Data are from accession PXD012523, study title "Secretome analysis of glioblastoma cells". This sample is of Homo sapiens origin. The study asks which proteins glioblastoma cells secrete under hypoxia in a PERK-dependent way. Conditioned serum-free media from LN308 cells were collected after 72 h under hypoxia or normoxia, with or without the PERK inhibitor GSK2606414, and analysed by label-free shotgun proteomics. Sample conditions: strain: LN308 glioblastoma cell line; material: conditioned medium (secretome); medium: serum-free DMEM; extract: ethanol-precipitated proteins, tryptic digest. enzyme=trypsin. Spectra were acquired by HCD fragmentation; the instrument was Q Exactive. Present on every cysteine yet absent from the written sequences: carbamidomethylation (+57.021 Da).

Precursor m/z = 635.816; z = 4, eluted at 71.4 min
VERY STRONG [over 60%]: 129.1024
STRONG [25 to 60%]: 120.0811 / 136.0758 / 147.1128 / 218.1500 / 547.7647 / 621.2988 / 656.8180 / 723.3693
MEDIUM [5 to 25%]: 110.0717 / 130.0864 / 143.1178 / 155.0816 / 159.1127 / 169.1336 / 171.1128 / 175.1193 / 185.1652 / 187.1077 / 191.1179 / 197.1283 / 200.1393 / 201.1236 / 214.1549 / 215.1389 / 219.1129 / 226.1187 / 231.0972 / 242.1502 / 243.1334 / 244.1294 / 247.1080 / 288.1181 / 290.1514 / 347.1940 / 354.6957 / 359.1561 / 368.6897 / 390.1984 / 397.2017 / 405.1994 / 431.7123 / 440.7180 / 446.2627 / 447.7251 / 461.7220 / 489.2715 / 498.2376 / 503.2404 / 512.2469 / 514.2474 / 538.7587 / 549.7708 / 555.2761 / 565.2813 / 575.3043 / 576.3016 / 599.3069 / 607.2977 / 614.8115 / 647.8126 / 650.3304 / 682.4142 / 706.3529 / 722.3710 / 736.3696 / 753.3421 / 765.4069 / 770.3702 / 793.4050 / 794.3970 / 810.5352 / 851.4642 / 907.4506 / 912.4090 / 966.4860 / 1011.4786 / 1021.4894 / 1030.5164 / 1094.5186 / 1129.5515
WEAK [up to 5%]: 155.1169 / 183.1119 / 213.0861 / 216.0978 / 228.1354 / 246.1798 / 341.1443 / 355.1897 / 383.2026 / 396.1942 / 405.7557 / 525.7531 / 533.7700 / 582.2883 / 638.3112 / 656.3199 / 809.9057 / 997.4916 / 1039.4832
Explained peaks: immonium H = 110.0717; immonium F = 120.0811; y1-H2O = 129.1024; y1-NH3 = 130.0864; immonium Y = 136.0758; internal-AV-CO = 143.1178; y1 = 147.1128; internal-AV = 171.1128; a2 = 187.1077; internal-AF-CO = 191.1179; y2-H2O = 200.1393; y2-NH3 = 201.1236; internal-ET-H2O = 213.0861; y2 = 218.1500; internal-AF = 219.1129; internal-ET = 231.0972; internal-GET = 288.1181; internal-AFA = 290.1514; b6^2+ = 368.6897; y4 = 390.1984; b7^2+ = 397.2017; b8^2+ = 461.7220; y5 = 489.2715; b9-H2O^2+ = 503.2404; b9^2+ = 512.2469; b10-H2O^2+ = 538.7587; b10^2+ = 547.7647; y10^2+ = 565.2813; y6 = 576.3016; b5-NH3 = 582.2883; b5 = 599.3069; y11^2+ = 614.8115; b11^2+ = 621.2988; b12-H2O^2+ = 647.8126; y12^2+ = 650.3304; b12^2+ = 656.8180; b13^2+ = 706.3529; y7 = 723.3693; b6 = 736.3696; b7 = 793.4050; y15^2+ = 809.9057; y8 = 851.4642; y9 = 966.4860; b10 = 1094.5186; y10 = 1129.5515
What it could be:
1) VDLRDHGETAFAVYDKFSVGDAK 99%
Modifications: none
Molecular formula: C113H170N30O37
Theoretical neutral mass: 2539.2343 Da
Cleavages seen: 17 of 22
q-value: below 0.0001
Protein: Tenascin (TNC, P24821)
Position in protein: 2074-2096
Probably mixed in: KDDPVTNLNNAFEVAEK/3 at m/z 635.32, with b2 = 244.1294; y3 = 347.1940; b3 = 359.1561; y4 = 446.2627; b5 = 555.2761; y5 = 575.3043; y6 = 722.3710; b7 = 770.3702; y8 = 907.4506; b9 = 997.4916; y9 = 1021.4894